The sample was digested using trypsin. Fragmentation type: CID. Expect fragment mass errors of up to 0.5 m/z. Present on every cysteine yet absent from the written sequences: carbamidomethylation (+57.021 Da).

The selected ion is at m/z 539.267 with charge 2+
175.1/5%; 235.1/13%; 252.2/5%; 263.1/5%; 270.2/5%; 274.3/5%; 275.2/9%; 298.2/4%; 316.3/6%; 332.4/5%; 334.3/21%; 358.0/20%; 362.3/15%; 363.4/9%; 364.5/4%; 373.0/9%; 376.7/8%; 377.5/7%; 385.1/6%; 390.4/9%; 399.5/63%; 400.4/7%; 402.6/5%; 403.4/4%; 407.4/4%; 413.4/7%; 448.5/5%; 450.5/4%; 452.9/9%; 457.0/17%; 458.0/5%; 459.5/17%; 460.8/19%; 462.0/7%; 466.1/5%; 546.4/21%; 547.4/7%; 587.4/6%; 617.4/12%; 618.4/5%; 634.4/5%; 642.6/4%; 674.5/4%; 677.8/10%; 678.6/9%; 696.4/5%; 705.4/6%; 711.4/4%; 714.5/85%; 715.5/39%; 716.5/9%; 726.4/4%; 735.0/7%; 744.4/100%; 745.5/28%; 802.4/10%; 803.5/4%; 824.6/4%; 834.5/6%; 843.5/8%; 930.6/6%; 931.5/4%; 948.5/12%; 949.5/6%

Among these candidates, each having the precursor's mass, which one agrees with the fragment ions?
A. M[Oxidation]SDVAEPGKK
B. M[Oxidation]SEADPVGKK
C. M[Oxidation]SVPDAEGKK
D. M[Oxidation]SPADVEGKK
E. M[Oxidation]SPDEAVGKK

Candidate C: M[Oxidation]SVPDAEGKK.

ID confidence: 99%
Fragment ions: 235.1: b2, 275.2: y2, 316.3: b3-H2O, 332.4: y3, 334.3: b3, 373.0: y7 2+, 546.4: b5, 547.4: b5 13C, 617.4: b6, 618.4: b6 13C, 726.4: y7-H2O, 744.4: y7, 745.5: y7 13C, 843.5: y8, 930.6: y9